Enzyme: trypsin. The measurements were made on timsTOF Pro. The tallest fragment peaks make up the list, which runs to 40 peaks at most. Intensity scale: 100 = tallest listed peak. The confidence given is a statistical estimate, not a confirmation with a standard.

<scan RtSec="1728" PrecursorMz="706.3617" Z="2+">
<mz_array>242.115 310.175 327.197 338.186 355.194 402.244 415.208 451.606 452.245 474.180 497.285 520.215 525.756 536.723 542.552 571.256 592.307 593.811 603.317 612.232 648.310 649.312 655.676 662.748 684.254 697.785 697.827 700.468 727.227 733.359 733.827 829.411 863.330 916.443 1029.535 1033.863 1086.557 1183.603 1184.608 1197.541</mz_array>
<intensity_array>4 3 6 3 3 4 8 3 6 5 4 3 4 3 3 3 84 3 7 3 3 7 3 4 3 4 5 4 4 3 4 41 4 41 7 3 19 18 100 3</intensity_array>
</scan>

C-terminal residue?
Arginine, i.e. R.

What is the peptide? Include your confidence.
{"VEPGLSPENSQVR": 0.99}

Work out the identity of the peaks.
int(PGLS) at 355.194 | y3 at 402.244 | y7(2+) at 415.208 | int(PGLSP) at 452.245 | y11(2+) at 592.307 | y5 at 603.317 | y12-NH3(2+) at 648.310 | y7 at 829.411 | y8 at 916.443 | y9 at 1029.535 | y10 at 1086.557 | y11 at 1183.603

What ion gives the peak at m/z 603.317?
The peak at m/z 603.317 is y5: the last 5 residues (NSQVR), charge 1+.

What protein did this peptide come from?
Filamin-A-like (LOC113094715, A0A6P6P567, Carassius auratus), residues 1025 to 1037; number of other genes with the same peptide: 5.

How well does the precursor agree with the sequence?
With a calculated m/z of 706.3624, the error comes to -1.0 ppm.